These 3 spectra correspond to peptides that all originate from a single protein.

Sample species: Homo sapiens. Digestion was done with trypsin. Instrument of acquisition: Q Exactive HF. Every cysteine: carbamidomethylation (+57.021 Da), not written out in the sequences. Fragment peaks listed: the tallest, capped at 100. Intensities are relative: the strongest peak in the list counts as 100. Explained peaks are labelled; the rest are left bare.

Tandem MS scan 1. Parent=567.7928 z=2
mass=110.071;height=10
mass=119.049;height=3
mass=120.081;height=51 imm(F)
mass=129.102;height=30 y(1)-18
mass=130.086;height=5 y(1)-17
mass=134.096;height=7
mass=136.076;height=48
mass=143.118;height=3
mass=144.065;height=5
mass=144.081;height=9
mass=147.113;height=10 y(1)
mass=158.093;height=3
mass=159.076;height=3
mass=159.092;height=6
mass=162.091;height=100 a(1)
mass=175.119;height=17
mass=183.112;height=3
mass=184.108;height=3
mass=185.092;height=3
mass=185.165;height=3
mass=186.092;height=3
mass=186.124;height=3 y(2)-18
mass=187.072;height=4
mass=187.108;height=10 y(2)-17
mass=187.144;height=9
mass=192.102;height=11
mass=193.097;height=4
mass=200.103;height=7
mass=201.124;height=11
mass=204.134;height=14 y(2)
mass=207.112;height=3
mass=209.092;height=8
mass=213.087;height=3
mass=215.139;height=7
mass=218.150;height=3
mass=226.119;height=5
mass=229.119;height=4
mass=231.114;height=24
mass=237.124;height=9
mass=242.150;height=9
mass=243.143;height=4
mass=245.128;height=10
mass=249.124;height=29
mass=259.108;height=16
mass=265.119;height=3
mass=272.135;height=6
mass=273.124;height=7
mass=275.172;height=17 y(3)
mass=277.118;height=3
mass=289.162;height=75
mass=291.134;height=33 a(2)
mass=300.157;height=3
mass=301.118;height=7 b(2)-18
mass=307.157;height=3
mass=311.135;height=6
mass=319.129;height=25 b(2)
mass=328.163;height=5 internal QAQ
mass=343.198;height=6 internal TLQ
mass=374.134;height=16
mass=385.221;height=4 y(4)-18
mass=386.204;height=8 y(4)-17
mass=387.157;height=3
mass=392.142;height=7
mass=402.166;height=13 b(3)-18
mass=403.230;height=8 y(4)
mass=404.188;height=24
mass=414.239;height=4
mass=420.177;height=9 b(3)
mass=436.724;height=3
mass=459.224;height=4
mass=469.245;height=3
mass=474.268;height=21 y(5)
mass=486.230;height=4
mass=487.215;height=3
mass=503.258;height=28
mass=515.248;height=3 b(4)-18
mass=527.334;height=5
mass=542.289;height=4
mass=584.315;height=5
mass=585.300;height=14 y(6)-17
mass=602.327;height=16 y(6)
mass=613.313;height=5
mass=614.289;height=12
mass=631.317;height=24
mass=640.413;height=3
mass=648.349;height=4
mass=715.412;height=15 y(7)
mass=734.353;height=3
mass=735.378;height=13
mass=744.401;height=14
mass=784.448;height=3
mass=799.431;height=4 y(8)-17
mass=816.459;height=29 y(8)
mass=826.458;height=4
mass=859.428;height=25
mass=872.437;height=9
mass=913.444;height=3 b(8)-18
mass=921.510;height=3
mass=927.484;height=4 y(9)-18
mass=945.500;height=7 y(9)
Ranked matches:
- (+42.01)-FETLQAQAGK (confidence 85%)

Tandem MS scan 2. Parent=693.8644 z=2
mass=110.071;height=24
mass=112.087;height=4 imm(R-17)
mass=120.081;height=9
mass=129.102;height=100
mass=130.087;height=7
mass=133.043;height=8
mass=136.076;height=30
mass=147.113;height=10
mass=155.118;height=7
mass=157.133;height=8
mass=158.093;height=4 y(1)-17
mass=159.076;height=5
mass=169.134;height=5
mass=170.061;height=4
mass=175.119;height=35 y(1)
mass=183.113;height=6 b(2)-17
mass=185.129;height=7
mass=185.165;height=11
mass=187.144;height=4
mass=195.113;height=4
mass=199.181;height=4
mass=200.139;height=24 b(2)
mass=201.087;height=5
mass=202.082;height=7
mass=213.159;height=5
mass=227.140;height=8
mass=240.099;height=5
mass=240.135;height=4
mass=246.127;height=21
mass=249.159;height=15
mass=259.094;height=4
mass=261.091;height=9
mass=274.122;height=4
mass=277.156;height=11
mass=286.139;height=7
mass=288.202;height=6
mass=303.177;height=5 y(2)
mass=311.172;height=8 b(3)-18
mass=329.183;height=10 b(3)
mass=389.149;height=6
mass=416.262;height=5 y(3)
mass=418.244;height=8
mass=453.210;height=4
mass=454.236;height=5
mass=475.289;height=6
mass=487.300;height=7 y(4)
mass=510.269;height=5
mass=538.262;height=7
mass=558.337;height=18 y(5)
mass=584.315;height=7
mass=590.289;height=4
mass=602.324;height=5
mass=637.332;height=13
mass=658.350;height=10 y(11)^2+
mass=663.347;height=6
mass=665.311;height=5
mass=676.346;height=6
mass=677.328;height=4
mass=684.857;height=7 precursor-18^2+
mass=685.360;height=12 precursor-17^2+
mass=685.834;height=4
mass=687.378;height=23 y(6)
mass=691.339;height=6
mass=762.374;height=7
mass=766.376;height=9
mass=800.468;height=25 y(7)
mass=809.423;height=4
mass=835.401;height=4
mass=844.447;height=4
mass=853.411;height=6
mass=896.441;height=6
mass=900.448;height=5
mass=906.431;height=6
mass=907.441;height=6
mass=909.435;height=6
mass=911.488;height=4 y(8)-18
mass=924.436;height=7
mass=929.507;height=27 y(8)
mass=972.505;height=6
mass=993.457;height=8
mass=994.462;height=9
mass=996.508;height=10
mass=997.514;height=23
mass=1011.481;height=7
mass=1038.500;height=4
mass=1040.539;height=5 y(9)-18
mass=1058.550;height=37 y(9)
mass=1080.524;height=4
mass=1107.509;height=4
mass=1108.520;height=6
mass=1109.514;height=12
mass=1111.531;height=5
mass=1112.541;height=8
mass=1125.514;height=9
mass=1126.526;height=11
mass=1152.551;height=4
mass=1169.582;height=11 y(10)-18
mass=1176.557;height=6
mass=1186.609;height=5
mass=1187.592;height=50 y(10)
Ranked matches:
- AKQ(+0.98)EELEAALQR (confidence 99%)

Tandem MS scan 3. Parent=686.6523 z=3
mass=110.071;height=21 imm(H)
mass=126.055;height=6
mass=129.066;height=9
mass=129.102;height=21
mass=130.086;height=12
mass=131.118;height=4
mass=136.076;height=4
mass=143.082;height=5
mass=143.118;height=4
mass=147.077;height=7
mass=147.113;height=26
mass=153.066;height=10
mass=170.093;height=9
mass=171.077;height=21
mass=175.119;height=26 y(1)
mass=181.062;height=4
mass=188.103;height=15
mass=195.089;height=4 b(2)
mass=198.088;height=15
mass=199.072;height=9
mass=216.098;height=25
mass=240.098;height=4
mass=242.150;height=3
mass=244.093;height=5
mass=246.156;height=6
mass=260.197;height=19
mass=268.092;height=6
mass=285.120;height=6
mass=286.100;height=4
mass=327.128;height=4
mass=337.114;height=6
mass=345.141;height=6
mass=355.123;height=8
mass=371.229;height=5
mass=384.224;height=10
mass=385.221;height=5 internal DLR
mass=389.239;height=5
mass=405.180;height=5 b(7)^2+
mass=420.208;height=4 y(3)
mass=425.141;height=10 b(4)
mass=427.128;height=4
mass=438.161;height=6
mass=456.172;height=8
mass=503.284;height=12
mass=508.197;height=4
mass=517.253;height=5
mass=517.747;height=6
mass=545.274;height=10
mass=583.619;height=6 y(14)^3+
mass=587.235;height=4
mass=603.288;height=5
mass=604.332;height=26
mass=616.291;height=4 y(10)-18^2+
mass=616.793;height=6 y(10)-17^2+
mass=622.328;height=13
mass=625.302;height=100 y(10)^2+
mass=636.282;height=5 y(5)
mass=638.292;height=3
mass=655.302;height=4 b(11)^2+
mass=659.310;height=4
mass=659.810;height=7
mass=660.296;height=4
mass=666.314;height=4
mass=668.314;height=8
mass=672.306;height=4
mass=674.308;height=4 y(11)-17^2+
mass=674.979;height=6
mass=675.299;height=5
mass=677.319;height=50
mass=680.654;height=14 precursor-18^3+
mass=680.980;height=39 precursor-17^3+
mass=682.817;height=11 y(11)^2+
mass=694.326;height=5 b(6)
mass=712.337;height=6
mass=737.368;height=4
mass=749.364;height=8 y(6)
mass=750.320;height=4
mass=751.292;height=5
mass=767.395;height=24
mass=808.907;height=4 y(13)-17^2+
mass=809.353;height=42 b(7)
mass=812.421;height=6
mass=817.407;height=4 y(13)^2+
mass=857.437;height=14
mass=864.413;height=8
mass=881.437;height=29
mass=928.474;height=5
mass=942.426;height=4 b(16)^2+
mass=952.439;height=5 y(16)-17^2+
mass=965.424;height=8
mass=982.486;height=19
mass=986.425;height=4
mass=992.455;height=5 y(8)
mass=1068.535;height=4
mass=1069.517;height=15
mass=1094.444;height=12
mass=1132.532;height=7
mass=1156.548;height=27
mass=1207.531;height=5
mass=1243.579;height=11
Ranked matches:
- HGDDLRN(+0.98)TRNEISEMNR (confidence 99%)

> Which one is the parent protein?
Keratin, type II cytoskeletal 7 (KRT7, P08729).

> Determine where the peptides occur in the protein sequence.
FETLQAQAGK (287-296), HGDDLRNTRNEISEMNR (297-313), AKQEELEAALQR (352-363).

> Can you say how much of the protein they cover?
Residue count: 39 covered of 469 total (8%).